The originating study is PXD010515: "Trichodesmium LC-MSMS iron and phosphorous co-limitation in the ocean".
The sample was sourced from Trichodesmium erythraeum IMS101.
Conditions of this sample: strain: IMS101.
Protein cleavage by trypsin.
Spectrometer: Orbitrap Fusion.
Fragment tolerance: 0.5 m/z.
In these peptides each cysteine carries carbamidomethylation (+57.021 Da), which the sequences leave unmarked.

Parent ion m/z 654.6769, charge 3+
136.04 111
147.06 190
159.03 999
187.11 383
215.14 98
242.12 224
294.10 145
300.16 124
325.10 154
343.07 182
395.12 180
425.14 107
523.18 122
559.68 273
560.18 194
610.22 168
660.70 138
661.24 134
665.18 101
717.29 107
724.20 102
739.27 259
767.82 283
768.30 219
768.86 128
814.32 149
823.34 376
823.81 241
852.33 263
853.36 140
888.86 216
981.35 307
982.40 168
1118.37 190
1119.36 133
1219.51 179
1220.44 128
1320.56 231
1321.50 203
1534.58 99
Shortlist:
  SVLQTITTHELSEQTFK	0.99
Calculated monoisotopic mass: 1961.0106 Da
Precursor error: -0.9 ppm
Explained intensity: 74%
Bond coverage: 14 of 16
Protein: Transaldolase (Tery_0519, Q118V2)
Location: 185-201
Taxon: Trichodesmium erythraeum
Precursor neutral mass: 1961.009 Da
Cleavage: one end was not made by the enzyme
Order not shown by the fragments: S1-V2, S12-E13
Annotation:
* 159.03 = a2
* 187.11 = b2
* 823.34 = y14-H2O^2+ or y14-NH3^2+
* 981.35 = y8
* 767.82 = y13^2+
* 559.68 = y9^2+
* 852.33 = y7
* 739.27 = y6
* 1320.56 = y11
* 888.86 = y15^2+
* 1321.50 = y11 M+1
* 147.06 = y1
* 1118.37 = y9
* 395.12 = y3
* 1219.51 = y10
* 610.22 = y10^2+
* 982.40 = y8 M+1
* 294.10 = y2
* 853.36 = y7 M+1
* 660.70 = y11^2+
* 1119.36 = y9 M+1
* 1220.44 = y10 M+1
* 300.16 = b3
* 523.18 = y4
* 717.29 = y12^2+
* 1534.58 = y13